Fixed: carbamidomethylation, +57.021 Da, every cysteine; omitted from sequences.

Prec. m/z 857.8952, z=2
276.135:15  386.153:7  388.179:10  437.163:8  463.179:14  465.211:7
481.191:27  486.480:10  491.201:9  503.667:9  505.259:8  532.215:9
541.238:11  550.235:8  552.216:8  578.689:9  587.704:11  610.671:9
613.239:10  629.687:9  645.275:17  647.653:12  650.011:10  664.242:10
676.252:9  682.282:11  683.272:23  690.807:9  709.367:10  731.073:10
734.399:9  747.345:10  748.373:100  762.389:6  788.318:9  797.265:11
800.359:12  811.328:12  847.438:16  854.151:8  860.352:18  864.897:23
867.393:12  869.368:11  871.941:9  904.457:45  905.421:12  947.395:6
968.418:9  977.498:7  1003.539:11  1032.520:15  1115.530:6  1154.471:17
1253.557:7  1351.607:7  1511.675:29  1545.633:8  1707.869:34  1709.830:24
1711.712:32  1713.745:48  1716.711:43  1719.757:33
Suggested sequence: SYETMAGAGVPFSANGR
ID confidence: strong
Molecular formula: C73H111N21O25S; Error: -1.3 ppm; Share of listed intensity explained: 26%; Bonds covered: 5 of 16; Protein's organism: Mus musculus; Precursor neutral mass: 1713.776 Da; Order taken from the database: S1-T4, M5-A6, G7-A8, P11-R17
Fragment matches: {"463.18": "b4-H2O", "481.19": "b4", "683.27": "b6", "748.37": "y7", "811.33": "b8", "847.44": "y8", "904.46": "y9", "1032.52": "y11", "1351.61": "b14-H2O"}

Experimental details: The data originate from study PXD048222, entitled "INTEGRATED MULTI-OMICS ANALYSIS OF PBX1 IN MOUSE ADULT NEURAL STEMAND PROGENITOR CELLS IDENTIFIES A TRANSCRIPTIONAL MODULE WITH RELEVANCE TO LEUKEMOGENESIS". Species of origin: Mus musculus. Protease: trypsin. MS used: timsTOF Pro 2. Where isotope peaks gave a fragment's charge, it was converted to its singly charged m/z.